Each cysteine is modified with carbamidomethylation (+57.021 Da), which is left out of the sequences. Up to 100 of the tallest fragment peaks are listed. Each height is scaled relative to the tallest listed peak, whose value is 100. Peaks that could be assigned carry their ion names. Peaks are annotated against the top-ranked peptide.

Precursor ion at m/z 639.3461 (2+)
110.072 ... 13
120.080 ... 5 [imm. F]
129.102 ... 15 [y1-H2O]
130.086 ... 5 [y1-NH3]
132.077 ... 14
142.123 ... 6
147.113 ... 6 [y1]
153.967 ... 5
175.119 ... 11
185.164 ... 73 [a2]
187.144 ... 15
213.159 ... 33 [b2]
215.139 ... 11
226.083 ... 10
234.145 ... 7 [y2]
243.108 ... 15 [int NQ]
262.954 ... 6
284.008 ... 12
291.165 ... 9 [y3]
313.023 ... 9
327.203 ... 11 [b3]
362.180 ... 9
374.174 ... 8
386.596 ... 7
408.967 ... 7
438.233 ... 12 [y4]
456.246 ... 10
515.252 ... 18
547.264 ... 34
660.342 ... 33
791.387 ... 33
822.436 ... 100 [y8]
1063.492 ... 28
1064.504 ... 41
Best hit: IVNQPSSLFGSK selected as M+1 - 85% or anything else - 15%
Modified residues: none
Formula: C57H93N15O18
Theoretical neutral mass: 1275.6823 Da
Bond coverage: 7 of 11
Source protein: E3 ubiquitin-protein ligase HUWE1 (HUWE1, Q7Z6Z7)

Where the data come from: The biological material was derived from Homo sapiens. Digest: trypsin. Fragmentation method: HCD.